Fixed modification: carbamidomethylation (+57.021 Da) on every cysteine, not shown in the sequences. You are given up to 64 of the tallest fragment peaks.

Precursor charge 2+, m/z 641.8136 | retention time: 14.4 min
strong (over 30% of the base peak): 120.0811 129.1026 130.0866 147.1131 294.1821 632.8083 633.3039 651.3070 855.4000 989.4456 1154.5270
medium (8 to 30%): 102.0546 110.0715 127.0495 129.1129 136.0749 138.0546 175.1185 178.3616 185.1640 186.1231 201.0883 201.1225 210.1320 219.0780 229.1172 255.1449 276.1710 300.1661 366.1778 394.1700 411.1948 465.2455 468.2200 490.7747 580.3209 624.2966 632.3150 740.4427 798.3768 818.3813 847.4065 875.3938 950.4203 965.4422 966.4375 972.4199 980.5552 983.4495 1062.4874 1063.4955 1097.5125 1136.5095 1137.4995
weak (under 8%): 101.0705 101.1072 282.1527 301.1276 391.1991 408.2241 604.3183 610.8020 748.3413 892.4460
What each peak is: 147.1131 [y1 +K] | 294.1821 [y2 +F] | 408.2241 [y3 +N] | 465.2455 [y4 +G] | 651.3070 [y6 +GE] | 798.3768 [y7 +F] | 855.4000 [y8 +G] | 983.4495 [y9 +Q] | 1097.5125 [y10 +N] | 1154.5270 [y11 +G] | 186.1231 [b2 +KG] | 300.1661 [b3 +N] | 632.3150 [b6 +QGF] | 818.3813 [b8 +GE] | 875.3938 [b9 +G] | 989.4456 [b10 +N] | 1136.5095 [b11 +F] | 129.1026 [y1-H2O] | 130.0866 [y1-NH3] | 276.1710 [y2-H2O] | 391.1991 [y3-NH3] | 965.4422 [y9-H2O] | 966.4375 [y9-NH3] | 1137.4995 [y11-NH3] | 282.1527 [b3-H2O] | 411.1948 [b4-NH3] | 468.2200 [b5-NH3] | 972.4199 [b10-NH3] | 101.1072 [a1] | 604.3183 [a6] | 847.4065 [a9] | 632.8083 [precursor-H2O^2+] | 633.3039 [precursor-NH3^2+] | 101.0705 [imm(Q)] | 102.0546 [imm(E)] | 120.0811 [imm(F)]
Match: KGNQGFGEGNFK
P(correct): 0.99
Mods: none; Elemental formula: C56H83N17O18; Calculated mass: 1281.6102 Da; Precursor mass error: +1.9 ppm; Organism: Vibrio cholerae; Observed mass: 1281.613 Da; Order taken from the database: G7-E8

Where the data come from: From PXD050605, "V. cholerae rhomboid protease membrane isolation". This sample is of Vibrio cholerae O1 biovar El Tor str. N16961 origin. Recorded for this sample: strain: N16961; material: membrane fraction; fraction: gel band 10. Enzyme used for proteolysis: trypsin. Which instrument? Orbitrap Fusion Lumos.